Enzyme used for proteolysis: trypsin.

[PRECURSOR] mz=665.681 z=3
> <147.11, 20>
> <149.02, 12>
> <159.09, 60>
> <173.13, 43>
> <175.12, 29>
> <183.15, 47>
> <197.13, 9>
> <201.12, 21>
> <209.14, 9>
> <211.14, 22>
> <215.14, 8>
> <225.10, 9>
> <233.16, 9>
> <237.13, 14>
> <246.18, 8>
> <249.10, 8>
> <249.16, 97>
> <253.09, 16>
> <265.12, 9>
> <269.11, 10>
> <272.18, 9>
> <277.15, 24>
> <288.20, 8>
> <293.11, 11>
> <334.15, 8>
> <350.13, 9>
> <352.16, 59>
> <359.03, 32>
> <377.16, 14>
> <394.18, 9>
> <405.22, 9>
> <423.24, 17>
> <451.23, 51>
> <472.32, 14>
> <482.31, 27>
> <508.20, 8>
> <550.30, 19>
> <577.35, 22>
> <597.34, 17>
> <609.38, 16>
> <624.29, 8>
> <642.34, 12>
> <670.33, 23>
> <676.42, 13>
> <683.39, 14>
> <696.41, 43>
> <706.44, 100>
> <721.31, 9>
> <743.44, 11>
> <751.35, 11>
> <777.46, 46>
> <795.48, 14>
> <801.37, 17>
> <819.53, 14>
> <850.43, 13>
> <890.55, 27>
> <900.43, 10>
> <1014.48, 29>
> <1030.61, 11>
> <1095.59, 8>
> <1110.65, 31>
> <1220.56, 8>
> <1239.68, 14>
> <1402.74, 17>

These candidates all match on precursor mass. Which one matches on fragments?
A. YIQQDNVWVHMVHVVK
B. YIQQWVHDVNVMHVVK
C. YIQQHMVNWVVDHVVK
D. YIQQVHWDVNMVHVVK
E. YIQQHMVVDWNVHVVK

C, YIQQHMVNWVVDHVVK. Matches (b and y ions) = 6 for A, 6 for B, 13 for C, 6 for D and 10 for E.

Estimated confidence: 99%
Peak annotations: 147.11 -> y1; 159.09 -> immonium W; 173.13 -> y3(2+); 246.18 -> y2; 249.16 -> a2; 277.15 -> b2; 352.16 -> int. VDH; 394.18 -> int. QQH; 405.22 -> b3; 451.23 -> int. VVDH; 482.31 -> y4; 597.34 -> y5; 642.34 -> a5; 670.33 -> b5; 696.41 -> y6; 777.46 -> y7-H2O; 801.37 -> b6; 900.43 -> b7; 1014.48 -> b8; 1095.59 -> y9